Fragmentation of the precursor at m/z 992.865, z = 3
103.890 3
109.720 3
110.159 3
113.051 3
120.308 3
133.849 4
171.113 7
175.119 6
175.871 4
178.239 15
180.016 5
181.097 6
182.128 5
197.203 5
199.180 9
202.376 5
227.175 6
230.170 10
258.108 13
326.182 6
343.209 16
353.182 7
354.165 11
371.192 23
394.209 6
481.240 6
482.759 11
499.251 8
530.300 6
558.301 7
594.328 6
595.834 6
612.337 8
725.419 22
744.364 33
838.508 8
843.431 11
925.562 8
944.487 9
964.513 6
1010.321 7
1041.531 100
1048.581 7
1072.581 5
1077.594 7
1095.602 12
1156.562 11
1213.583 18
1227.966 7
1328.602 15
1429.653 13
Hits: {"QELLPAGSVSLIILLTDGDPTVGETNPAR": 0.99}
Modified residues: none | Chemical formula: C130H218N34O45 | Matched intensity: 64% | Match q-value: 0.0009 | Organism: Felis catus | Order not fixed by the main ion series: Q1-E2, L4-L11, G23-E24, T25-N26, P27-A28
Peak identities:
y(1)	175.119
y(3)	343.209
y(5)	558.301
y(7)	744.364
y(8)	843.431
y(9)	944.487
y(10)	1041.531
y(11)	1156.562
y(12)	1213.583
y(13)	1328.602
y(14)	1429.653
b(2)	258.108
b(3)	371.192
b(11)	1095.602
y(3)-NH3	326.182
b(3)-H2O	353.182
b(3)-NH3	354.165
b(10)-H2O	964.513
b(11)-H2O	1077.594
int. LL-CO	199.180
int. LL	227.175
int. PAGSVS	499.251

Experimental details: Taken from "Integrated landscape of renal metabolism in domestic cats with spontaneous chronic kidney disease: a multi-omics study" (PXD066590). Sample organism: Felis catus. The sample: material: kidney medulla. The proteins underwent trypsin digestion. Acquisition was done on Orbitrap Fusion Lumos.